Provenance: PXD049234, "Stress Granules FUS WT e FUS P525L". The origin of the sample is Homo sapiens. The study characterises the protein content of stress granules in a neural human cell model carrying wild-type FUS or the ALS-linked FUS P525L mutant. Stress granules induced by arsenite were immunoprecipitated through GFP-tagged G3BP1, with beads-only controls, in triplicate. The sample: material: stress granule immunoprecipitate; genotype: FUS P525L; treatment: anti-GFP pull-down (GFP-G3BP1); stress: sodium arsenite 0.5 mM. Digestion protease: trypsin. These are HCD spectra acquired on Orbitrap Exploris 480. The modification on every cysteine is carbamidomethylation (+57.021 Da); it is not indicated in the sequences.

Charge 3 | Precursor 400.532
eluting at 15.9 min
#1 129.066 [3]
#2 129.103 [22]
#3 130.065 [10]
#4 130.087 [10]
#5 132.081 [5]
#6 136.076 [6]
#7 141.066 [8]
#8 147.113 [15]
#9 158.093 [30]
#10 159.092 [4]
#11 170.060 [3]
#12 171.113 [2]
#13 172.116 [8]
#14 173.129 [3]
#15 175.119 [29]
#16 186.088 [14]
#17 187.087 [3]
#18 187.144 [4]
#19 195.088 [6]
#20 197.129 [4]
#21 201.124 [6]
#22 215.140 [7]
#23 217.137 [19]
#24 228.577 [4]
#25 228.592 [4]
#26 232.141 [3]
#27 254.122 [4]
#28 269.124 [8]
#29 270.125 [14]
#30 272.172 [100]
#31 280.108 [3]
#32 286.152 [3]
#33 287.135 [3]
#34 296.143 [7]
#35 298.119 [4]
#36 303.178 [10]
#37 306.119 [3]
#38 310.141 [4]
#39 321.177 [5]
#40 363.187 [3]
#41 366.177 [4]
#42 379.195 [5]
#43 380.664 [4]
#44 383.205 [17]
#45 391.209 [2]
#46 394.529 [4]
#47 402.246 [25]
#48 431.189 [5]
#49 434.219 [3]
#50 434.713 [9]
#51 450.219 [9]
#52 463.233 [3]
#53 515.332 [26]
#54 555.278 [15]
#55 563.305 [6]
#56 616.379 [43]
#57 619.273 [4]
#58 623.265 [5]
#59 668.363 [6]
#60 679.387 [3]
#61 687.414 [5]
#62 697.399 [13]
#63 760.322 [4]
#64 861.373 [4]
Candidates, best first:
1. QWQGHISSEK, probability 0.90
Modifications: none; Calculated monoisotopic mass: 1198.5731 Da; Matched intensity: 16%; Backbone bonds with an ion: 5 of 9; Protein match: Zinc finger CCCH domain-containing protein 7A (ZC3H7A, Q8IWR0); Organism: Homo sapiens
Matched peaks: 129.103 y1-18; 130.087 y1-17; 147.113 y1; 159.092 imm. W; 298.119 b2-17; 310.141 b5-18(2+); 363.187 y3; 379.195 y7(2+); 394.529 precursor-18(3+); 434.219 y8-18(2+); 434.713 y8-17(2+); 450.219 y4; 563.305 y5; 619.273 b5-18